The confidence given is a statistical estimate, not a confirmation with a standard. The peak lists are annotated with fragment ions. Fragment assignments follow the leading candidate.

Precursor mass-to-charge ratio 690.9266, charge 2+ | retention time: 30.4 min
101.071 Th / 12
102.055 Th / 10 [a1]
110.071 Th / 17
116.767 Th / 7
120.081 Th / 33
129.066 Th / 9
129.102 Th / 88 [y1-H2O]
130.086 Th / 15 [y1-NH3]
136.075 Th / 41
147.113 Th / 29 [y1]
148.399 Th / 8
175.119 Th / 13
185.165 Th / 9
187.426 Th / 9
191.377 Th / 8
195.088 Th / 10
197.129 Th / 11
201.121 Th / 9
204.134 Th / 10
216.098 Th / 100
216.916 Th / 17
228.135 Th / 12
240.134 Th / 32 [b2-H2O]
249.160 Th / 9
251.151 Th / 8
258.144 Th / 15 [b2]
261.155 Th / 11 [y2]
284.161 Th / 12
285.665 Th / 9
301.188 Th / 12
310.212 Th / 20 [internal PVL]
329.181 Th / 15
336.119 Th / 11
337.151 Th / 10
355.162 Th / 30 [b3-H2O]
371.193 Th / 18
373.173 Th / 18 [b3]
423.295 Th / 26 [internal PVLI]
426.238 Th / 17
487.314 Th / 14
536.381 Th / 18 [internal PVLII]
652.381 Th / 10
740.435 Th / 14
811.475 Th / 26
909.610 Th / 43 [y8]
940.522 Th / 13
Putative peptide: EKDVPVLIILNK 0.90
Mods: none
Formula: C64H113N15O18
Mass error: -0.1 ppm
Share of listed intensity explained: 40%
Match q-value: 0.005
Stretches of unproven order: E1-K2, P5-L10

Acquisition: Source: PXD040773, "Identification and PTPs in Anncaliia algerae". organism=Anncaliia algerae. Recorded for this sample: material: purified polar tubes from germinated spores; extract: total extract: 2.5% SDS with 100 mM DTT. The sample was digested using trypsin. Precursors were fragmented using HCD; instrument: Q Exactive HF.